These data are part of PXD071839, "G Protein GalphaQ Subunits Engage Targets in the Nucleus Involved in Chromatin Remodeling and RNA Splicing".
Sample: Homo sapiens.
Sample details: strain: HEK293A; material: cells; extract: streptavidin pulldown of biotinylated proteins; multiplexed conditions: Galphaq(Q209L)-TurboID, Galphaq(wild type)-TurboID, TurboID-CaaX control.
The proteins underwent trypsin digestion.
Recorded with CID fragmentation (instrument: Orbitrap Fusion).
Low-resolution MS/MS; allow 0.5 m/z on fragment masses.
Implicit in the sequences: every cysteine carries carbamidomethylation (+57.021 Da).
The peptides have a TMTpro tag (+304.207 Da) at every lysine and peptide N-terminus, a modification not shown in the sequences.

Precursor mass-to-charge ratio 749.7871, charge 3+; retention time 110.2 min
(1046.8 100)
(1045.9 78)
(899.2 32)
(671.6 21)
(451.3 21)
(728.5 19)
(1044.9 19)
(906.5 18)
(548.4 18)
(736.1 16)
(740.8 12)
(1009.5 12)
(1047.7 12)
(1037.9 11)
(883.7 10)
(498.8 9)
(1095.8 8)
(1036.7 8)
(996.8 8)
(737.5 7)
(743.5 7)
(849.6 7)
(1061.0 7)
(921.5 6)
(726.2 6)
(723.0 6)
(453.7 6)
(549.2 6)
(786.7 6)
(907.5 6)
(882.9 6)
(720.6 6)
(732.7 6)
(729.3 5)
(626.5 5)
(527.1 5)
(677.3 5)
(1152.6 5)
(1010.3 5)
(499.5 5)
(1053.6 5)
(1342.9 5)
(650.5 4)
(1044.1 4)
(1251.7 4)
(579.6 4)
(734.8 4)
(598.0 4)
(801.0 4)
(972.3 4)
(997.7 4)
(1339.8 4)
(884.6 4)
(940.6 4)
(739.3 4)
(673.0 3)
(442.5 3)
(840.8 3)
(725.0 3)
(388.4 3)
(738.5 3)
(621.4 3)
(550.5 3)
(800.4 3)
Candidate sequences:
- TAAENDFVVLKK (99%)
Chemical formula: C84[13C]21H174N18[15N]6O28 | Error: -2.7 ppm | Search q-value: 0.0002 | Measured neutral mass: 2246.339 Da | Stretches of unproven order: E4-D6
Ion assignments:
  899.2 b11++
  671.6 y6++
  451.3 y1
  906.5 b6
  548.4 b3
  883.7 y2
  498.8 y3++
  1095.8 y4
  996.8 y3
  921.5 y11++
  549.2 b3 isotope
  907.5 b6 isotope
  626.5 b9++
  1152.6 b8
  1053.6 b7
  1251.7 b9
  598.0 y5++
  997.7 y3 isotope
  884.6 y2 isotope